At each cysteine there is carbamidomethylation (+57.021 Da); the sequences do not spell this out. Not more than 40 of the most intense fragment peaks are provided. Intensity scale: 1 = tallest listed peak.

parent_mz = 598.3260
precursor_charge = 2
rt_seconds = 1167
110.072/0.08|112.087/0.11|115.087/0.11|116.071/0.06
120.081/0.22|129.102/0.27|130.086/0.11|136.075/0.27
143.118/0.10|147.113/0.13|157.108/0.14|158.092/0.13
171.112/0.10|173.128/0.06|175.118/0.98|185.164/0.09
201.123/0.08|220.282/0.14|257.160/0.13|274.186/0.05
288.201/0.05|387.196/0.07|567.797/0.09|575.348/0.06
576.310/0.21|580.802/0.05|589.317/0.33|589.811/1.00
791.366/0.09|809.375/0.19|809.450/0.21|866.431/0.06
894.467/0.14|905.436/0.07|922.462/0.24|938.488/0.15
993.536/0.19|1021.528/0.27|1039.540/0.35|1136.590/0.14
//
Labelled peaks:
* 589.811 = parent-NH3++
* 175.118 = y1
* 1039.540 = y9
* 589.317 = parent-H2O++
* 1021.528 = b9
* 922.462 = b8
* 120.081 = imm. F
* 809.450 = y7
* 993.536 = a9
* 809.375 = b7
* 938.488 = y8
* 157.108 = y1-H2O
* 894.467 = a8
* 257.160 = y2-NH3
* 158.092 = y1-NH3
* 112.087 = imm. R-NH3
* 791.366 = b7-H2O
* 905.436 = b8-NH3
* 387.196 = b3
* 575.348 = y5
* 274.186 = y2
Ranked matches: {"RTESFSTLVR": "99%"}
Modifications: none
Error: +1.5 ppm
Intensity explained: 70%
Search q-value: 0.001
Measured neutral mass: 1194.637 Da

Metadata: Conditions of this sample: organism: Homo sapiens; material: ancient dental calculus; protein fraction: insoluble (GuHCl). The protein sample was treated with trypsin for digestion.